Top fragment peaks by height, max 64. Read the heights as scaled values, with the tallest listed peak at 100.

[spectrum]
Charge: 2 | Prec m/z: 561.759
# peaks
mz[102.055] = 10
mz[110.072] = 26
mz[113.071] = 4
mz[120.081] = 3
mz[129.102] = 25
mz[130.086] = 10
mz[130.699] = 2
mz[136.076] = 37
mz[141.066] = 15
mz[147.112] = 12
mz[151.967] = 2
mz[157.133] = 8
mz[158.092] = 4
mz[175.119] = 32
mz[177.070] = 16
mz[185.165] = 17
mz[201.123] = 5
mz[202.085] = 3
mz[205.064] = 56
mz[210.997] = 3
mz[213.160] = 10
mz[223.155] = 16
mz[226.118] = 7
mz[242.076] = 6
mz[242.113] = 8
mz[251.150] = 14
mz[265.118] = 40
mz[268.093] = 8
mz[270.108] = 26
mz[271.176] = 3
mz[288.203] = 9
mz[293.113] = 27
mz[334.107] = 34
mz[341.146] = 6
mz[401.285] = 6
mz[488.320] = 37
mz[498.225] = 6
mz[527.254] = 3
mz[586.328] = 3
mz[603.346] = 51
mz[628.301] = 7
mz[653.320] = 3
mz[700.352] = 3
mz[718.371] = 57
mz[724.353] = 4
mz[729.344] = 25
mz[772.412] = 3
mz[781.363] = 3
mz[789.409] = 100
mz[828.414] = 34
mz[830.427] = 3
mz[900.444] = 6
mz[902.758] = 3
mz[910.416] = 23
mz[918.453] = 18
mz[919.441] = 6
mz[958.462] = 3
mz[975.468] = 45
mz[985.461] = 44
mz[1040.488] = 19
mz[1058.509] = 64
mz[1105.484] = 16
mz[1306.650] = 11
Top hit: M(ox)GEADDSLLR
Probability: 99%
Other possibilities: none in contention
Modified residues: oxidation on M1; Calculated monoisotopic mass: 1121.5023 Da; Matched intensity: 48%; Bonds covered: 9 of 9; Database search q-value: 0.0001; Protein match: Small ribosomal subunit protein eS21 (rps21, Q7ZUG5); Neutral mass: 1121.503 Da
Peak identities: imm E at 102.055, b2-CH4SO at 141.066, y1-NH3 at 158.092, y1 at 175.119, a2 at 177.070, SL internal at 201.123, b2 at 205.064, b3-CH4SO at 270.108, y2-NH3 at 271.176, y2 at 288.203, b3 at 334.107, b4-CH4SO at 341.146, y3 at 401.285, y4 at 488.320, y5 at 603.346, y6 at 718.371, y7 at 789.409, y8-H2O at 900.444, y8 at 918.453, y9 at 975.468

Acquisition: The sample comes from Danio rerio. Sample conditions: material: larval heads. Protease: trypsin. Which instrument? Q Exactive. Fragment m/z values are singly charged equivalents where a charge could be assigned, and as recorded otherwise.